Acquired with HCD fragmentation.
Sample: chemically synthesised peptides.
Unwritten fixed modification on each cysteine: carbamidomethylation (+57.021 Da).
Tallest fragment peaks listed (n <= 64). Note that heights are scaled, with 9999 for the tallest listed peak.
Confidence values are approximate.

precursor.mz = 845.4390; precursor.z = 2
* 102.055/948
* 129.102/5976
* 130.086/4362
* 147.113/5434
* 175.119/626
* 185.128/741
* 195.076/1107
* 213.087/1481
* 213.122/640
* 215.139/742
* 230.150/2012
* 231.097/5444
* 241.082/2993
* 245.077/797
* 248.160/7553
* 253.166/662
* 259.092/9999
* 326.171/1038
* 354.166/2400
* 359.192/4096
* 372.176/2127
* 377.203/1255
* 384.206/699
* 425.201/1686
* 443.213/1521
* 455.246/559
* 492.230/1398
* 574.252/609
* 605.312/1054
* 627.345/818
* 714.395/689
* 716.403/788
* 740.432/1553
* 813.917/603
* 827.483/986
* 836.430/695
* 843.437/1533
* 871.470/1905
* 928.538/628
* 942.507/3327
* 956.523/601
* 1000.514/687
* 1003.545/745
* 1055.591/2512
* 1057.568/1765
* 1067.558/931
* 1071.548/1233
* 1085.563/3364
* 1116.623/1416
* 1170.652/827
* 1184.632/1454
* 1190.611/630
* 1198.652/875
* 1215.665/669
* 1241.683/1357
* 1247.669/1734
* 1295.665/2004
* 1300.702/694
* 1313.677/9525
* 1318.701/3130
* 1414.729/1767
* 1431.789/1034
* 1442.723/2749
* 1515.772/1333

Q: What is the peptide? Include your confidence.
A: EEIAMLRLELDETK (99%)

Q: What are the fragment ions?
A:
  102.055 a1
  129.102 y1-H2O
  130.086 y1-NH3
  147.113 y1
  185.128 int IA
  230.150 y2-H2O
  231.097 a2
  241.082 b2-H2O
  245.077 int DE
  248.160 y2
  259.092 b2
  354.166 b3-H2O
  359.192 y3-H2O
  372.176 b3
  377.203 y3
  425.201 b4-H2O
  443.213 b4
  492.230 y4
  574.252 b5
  605.312 y5
  716.403 y12^2+
  836.430 parent-H2O^2+
  843.437 b7
  956.523 b8
  1003.545 y8
  1057.568 a9
  1067.558 b9-H2O
  1085.563 b9
  1116.623 y9
  1170.652 a10
  1198.652 b10
  1247.669 y10
  1295.665 b11-H2O
  1300.702 y11-H2O
  1313.677 b11
  1318.701 y11
  1414.729 a12
  1431.789 y12
  1442.723 b12